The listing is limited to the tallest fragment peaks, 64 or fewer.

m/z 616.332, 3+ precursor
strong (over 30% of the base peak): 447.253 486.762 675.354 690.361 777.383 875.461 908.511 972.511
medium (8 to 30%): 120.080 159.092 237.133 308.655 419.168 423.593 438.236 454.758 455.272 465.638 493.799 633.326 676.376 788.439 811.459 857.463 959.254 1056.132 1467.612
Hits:
1) NPHVLNISPPLLM(ox)ETR (90%)
Elemental formula: C81H135N23O24S
Monoisotopic mass: 1845.9771 Da
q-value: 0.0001
Protein: Hydroxysteroid dehydrogenase-like protein 2 (dhs-6, Q09979)
Location: 144-159
Precursor neutral mass: 1845.974 Da
Ion assignments: 438.236 b8++; 486.762 b9++; 675.354 b6; 788.439 b7; 811.459 y7-CH4SO; 857.463 b8-H2O; 875.461 b8; 908.511 y8-CH4SO; 972.511 b9

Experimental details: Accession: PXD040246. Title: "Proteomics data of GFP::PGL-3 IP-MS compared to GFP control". Species sampled: Caenorhabditis elegans. Sample details: material: embryos; treatment: heat stress (26 °C); extract: GFP-Trap immunoprecipitation. The sample was digested using trypsin. Acquisition details: instrument Orbitrap Exploris 480, fragmentation HCD.